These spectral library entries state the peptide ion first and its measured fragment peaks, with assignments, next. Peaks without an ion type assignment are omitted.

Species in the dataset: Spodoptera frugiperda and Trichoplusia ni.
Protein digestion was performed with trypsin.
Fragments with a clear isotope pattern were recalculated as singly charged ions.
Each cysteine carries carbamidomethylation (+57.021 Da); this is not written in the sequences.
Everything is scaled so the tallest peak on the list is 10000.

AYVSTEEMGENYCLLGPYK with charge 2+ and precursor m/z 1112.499
[464.251, 10000] "y4"
[235.108, 9902] "b2"
[207.113, 7085] "a2"
[136.076, 4695] "imm Y"
[1313.621, 3835] "y11"
[577.335, 3416] "y5"
[407.229, 2866] "y3"
[334.176, 2058] "b3"
[1444.660, 2039] "y12"
[690.418, 1866] "y6"
[850.453, 1782] "y7"
[1127.558, 1743] "y9"
[1013.514, 1300] "y8"
[447.174, 1219] "int. STEE"
[187.108, 1210] "int. VS"
[155.082, 1192] "int. GP"
[1573.701, 1175] "y13"
[147.113, 1100] "y1"
[171.077, 1025] "int. ST-H2O"
[259.092, 989] "int. EE"
[231.098, 960] "int. TE"
[360.140, 884] "int. TEE"
[233.129, 865] "int. PY-CO"
[310.176, 824] "y2"
[1256.601, 773] "y10"
[261.124, 724] "int. PY"
[318.148, 718] "int. GPY"
[127.087, 671] "int. GP-CO"
[129.102, 671] "y1-H2O"
[263.139, 641] "int. YV"
[1890.830, 596] "y16"
[189.087, 587] "int. ST"
[421.209, 499] "b4"
[130.087, 475] "y1-NH3"
[1702.750, 465] "y14"
[332.159, 464] "int. YVS-H2O"
[446.239, 405] "y4-H2O"
[350.170, 404] "int. YVS"
[504.247, 402] "b5-H2O"
[438.142, 396] "int. NYC"
[241.082, 389] "int. EE-H2O"
[551.229, 389] "int. NYCL"
[213.087, 387] "int. TE-H2O"
[187.072, 359] "int. GE"
[403.197, 343] "b4-H2O"
ID confidence: 99%

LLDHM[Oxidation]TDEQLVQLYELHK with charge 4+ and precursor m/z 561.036
[110.072, 10000] "imm H"
[913.481, 7958] "y7-NH3"
[1099.470, 7920] "b9"
[199.180, 7828] "a2"
[284.172, 7396] "y2"
[136.076, 6910] "imm Y"
[689.361, 6445] "y5"
[802.445, 6132] "y6"
[147.113, 5651] "y1"
[266.161, 4722] "y2-H2O"
[129.102, 4533] "y1-H2O"
[842.370, 4314] "b7"
[930.505, 3887] "y7"
[130.086, 3466] "y1-NH3"
[397.256, 3052] "y3"
[971.417, 2387] "b8"
[526.298, 2346] "y4"
[227.175, 2073] "b2"
ID confidence: 99%